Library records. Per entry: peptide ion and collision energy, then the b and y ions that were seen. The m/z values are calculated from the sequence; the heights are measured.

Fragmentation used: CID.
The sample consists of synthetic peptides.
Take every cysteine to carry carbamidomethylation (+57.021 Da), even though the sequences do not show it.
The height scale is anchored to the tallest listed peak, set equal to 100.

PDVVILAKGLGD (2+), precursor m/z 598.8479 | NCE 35
191.066 7 y2
213.087 19 b2
304.150 1 y3
312.155 47 b3
337.198 2 y7^2
361.172 7 y4
393.740 1 y8^2
411.224 45 b4
418.766 3 b8^2
447.276 5 b9^2
489.267 52 y5
492.808 4 y10^2
503.818 10 b10^2
524.308 63 b5
532.329 6 b11^2
550.322 5 y11^2
560.304 68 y6
637.392 38 b6
673.388 83 y7
708.429 29 b7
786.472 100 y8
836.524 16 b8
885.540 38 y9
893.545 7 b9
984.609 17 y10
1006.630 37 b10
1063.651 3 b11
1099.636 3 y11

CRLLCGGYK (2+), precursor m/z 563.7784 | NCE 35
272.157 2 b4^2
292.628 5 y5^2
310.176 14 y2
317.139 10 b2
352.173 2 b5^2
367.198 8 y3
380.683 2 b6^2
409.194 5 b7^2
424.219 27 y4
430.223 6 b3
483.763 3 y8^2
490.726 3 b8^2
543.307 35 b4
584.250 29 y5
697.334 15 y6
703.338 25 b5
760.359 16 b6
810.418 27 y7
817.381 80 b7
980.444 100 b8

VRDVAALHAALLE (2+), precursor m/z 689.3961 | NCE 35
256.177 1 b2
261.145 2 y2
371.204 1 b3
431.748 14 b8^2
445.266 1 y4
467.267 32 b9^2
502.785 69 b10^2
516.303 2 y5
541.309 2 b5
559.327 100 b11^2
612.346 4 b6
615.870 50 b12^2
653.362 7 y6
725.430 14 b7
766.446 2 y7
862.489 9 b8
933.526 5 b9
1004.564 4 b10
1007.588 1 y10
1117.648 2 b11

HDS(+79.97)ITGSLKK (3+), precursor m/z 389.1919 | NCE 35
147.113 12 y1
194.650 2 y3^2
238.166 8 y4^2
253.093 12 b2
266.676 47 y5^2
275.208 8 y2
317.200 40 y6^2
317.615 100 b5^2
346.126 8 b6^2
373.742 21 y7^2
420.091 6 b3
446.184 1 b8^2
457.241 12 y8^2
475.324 25 y4
510.232 4 b9^2
514.755 17 y9^2
532.345 93 y5
533.176 26 b4
633.393 5 y6
634.223 6 b5
691.245 2 b6
778.277 2 b7
891.361 3 b8

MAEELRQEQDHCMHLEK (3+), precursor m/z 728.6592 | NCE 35
276.155 4 y2
332.127 2 b3
389.239 6 y3
429.711 2 b7^2
461.170 2 b4
477.718 25 y7^2
494.232 2 b8^2
526.298 8 y4
535.231 2 y8^2
558.261 1 b9^2
574.254 1 b5
599.261 12 y9^2
615.775 2 b10^2
657.339 10 y5
684.304 22 b11^2
764.319 17 b12^2
805.862 4 y12^2
817.370 20 y6
829.840 9 b13^2
858.414 2 b7
862.404 15 y13^2
898.369 64 b14^2
926.925 19 y14^2
954.428 35 y7
987.456 12 b8
991.446 40 y15^2
1019.432 100 b16^2
1026.965 35 y16^2
1069.455 5 y8
1115.515 5 b9
1230.542 26 b10
1367.601 1 b11

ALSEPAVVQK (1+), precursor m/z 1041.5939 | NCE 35
374.240 12 y3
473.308 11 y4
544.345 1 y5
569.293 3 b6
641.398 100 y6
668.361 16 b7
767.430 17 b8
770.441 7 y7
857.473 22 y8
895.488 11 b9
970.557 2 y9

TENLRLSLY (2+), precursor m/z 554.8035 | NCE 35
182.081 34 y1
231.098 14 b2
295.165 23 y2
345.140 7 b3
364.208 4 b6^2
382.197 16 y3
407.725 9 b7^2
439.758 4 y7^2
458.225 7 b4
464.267 100 b8^2
495.281 14 y4
504.280 5 y8^2
614.326 21 b5
651.382 16 y5
727.410 20 b6
764.466 7 y6
814.442 34 b7
878.509 39 y7
927.526 91 b8

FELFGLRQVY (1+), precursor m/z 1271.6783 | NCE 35
390.202 2 b3
537.271 2 b4
565.309 2 y4
594.292 1 b5
678.393 1 y5
707.376 3 b6
735.415 3 y6
863.477 29 b7
882.483 4 y7
991.536 16 b8
995.567 100 y8
1090.604 23 b9
1124.610 2 y9

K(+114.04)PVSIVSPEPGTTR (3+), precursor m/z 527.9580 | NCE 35
175.119 1 y1
266.148 23 y5^2
276.167 2 y2
330.669 2 y6^2
340.198 2 b2
369.729 8 b6^2
377.214 2 y3
379.196 100 y7^2
413.245 34 b7^2
422.712 81 y8^2
434.236 7 y4
439.266 3 b3
461.771 6 b8^2
472.246 6 y9^2
531.289 9 y5
572.304 1 y11^2
574.819 2 b10^2
603.330 2 b11^2
621.838 2 y12^2
639.382 14 b5
660.331 6 y6
670.364 2 y13^2
738.451 32 b6
757.384 40 y7
825.483 43 b7
844.416 13 y8
1051.578 6 b9

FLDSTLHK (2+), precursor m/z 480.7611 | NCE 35
147.113 2 y1
261.160 18 b2
284.172 4 y2
350.685 4 y6^2
376.187 9 b3
397.256 2 y3
407.227 8 y7^2
463.219 7 b4
498.303 3 y4
585.336 13 y5
700.362 100 y6
813.446 8 y7
814.409 12 b7